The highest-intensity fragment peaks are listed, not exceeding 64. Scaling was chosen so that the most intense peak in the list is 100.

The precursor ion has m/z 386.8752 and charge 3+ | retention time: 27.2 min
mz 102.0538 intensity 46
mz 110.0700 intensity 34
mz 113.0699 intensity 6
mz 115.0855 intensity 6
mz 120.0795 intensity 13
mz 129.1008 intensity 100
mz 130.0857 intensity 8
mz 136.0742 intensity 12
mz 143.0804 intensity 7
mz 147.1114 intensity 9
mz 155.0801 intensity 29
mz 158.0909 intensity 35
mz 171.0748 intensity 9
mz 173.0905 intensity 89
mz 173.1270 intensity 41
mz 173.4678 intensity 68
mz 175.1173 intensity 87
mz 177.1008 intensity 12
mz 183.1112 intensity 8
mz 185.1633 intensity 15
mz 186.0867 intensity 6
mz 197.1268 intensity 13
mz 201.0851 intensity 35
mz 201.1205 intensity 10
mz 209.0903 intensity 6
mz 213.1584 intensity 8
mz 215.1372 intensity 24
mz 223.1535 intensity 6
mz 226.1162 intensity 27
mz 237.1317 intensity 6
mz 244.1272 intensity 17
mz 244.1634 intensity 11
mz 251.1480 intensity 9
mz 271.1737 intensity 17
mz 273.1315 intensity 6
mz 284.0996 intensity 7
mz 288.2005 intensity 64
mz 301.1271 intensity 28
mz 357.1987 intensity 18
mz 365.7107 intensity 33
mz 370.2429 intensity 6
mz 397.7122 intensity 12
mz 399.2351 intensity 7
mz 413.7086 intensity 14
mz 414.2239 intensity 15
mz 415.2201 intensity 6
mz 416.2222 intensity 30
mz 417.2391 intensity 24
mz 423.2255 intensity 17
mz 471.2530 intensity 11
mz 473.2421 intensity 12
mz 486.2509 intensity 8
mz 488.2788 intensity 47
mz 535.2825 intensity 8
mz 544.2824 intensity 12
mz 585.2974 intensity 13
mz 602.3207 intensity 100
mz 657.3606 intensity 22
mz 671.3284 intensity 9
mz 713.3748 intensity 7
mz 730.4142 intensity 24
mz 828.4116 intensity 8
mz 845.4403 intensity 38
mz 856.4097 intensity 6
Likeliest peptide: AELDKNAELR - very strong
Calculated mass: 1157.6041 Da | Precursor error: -0.2 ppm | Matched intensity: 54% | Cleavages seen: 9 of 9
Fragment matches: imm E (102.0538); y(1)-NH3+ (158.0909); a(2)+ (173.0905); y(1)+ (175.1173); int. NA (186.0867); b(2)+ (201.0851); int. DK (244.1272); y(2)-NH3+ (271.1737); y(2)+ (288.2005); y(6)-NH3++ (357.1987); y(6)++ (365.7107); y(3)-H2O+ (399.2351); y(3)+ (417.2391); y(7)++ (423.2255); y(4)-NH3+ (471.2530); int. ELDK (486.2509); y(4)+ (488.2788); y(9)-H2O++ (535.2825); y(9)++ (544.2824); y(5)-NH3+ (585.2974); y(5)+ (602.3207); b(6)+ (671.3284); y(6)+ (730.4142); y(7)-NH3+ (828.4116); y(7)+ (845.4403)

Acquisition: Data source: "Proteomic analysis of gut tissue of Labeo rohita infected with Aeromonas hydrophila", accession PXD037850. The sample was taken from Labeo rohita. Sample conditions: material: intestine tissue; treatment: vehicle (PBS injection); time: 48 hours post infection. The protease used was trypsin. The instrument in this experiment was Orbitrap Fusion; ions were fragmented by HCD.